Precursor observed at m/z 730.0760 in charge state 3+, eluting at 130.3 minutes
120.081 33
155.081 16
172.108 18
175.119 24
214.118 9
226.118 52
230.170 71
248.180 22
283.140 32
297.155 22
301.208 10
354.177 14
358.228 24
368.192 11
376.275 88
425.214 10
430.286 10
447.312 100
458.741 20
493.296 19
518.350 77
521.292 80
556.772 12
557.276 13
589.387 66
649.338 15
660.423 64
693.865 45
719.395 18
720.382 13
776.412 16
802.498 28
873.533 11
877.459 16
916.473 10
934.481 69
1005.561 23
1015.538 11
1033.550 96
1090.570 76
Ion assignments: {"internal-GP": 155.081, "internal-GVG": 214.118, "internal-PQ": 226.118, "intact tag": 230.170, "internal-GPQ": 283.140, "internal-PQA": 297.155, "b1": 301.208, "internal-GPQA": 354.177, "b2": 358.228, "internal-PQAA": 368.192, "y1": 376.275, "y2-17": 430.286, "y2": 447.312, "a3": 493.296, "y3": 518.350, "b3": 521.292, "y4": 589.387, "y5": 660.423, "b5": 719.395, "b6": 776.412, "y7": 802.498, "y8": 873.533, "b7": 877.459, "b8-18": 916.473, "b8": 934.481, "a9": 1005.561, "b9-18": 1015.538, "b9": 1033.550, "b10": 1090.570}
Rank 1: (tmt)-AGYPTGTGVGPQAAAAAAAK(tmt) [secure, 99%]
PTMs: a TMT 6/10/11-plex tag on the N-terminus and a TMT 6/10/11-plex tag on K20
Precursor error: +0.4 ppm
Share of listed intensity explained: 83%
Backbone bonds with an ion: 16 of 19
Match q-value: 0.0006
Source protein: Elastin (ELN, P15502)
Position in protein: 242-261
Taxon: Homo sapiens
Stretches of unproven order: P4-T5, P11-Q12

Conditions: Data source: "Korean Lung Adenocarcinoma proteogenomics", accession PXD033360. Sample organism: Homo sapiens. Sample details: material: lung tissue; clinical group: never-smoker lung adenocarcinoma without EGFR or ALK alteration; extract: tryptic peptides, high-pH reversed-phase fraction, global proteome; fraction: 23. Enzyme: trypsin. Run on Q Exactive, fragmented with HCD.